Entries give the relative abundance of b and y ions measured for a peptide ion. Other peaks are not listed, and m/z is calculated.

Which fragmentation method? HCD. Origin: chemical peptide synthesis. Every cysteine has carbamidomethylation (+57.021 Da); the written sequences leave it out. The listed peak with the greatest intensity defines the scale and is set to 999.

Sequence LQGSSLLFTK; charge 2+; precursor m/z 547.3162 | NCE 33
peak 852.483 999 (y(8))
peak 395.229 360 (y(3))
peak 242.150 300 (b(2))
peak 508.313 220 (y(4))
peak 248.160 190 (y(2))
peak 147.113 180 (y(1))
peak 795.461 100 (y(7))
peak 708.429 90 (y(6))
peak 980.541 80 (y(9))
peak 621.397 70 (y(5))
peak 299.171 50 (b(3))
peak 490.774 20 (y(9) 2+)

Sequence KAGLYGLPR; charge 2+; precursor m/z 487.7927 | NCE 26
peak 846.483 999 (y(8))
peak 775.446 849 (y(7))
peak 605.341 549 (y(5))
peak 442.277 300 (y(4))
peak 200.139 140 (b(2))
peak 370.245 140 (b(4))
peak 533.308 90 (b(5))
peak 272.172 80 (y(2))
peak 703.414 80 (b(7))
peak 718.425 80 (y(6))
peak 175.119 30 (y(1))
peak 257.161 20 (b(3))
peak 385.256 20 (y(3))
peak 800.466 20 (b(8))
peak 590.330 10 (b(6))

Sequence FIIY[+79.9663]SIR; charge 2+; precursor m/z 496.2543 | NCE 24
peak 731.349 999 (y(5))
peak 261.160 290 (b(2))
peak 618.265 220 (y(4))
peak 366.178 200 (y(5) 2+)
peak 422.720 80 (y(6) 2+)
peak 844.433 60 (y(6))
peak 375.235 30 (y(3))
peak 288.203 20 (y(2))
peak 374.244 20 (b(3))
peak 617.273 20 (b(4))
peak 175.119 10 (y(1))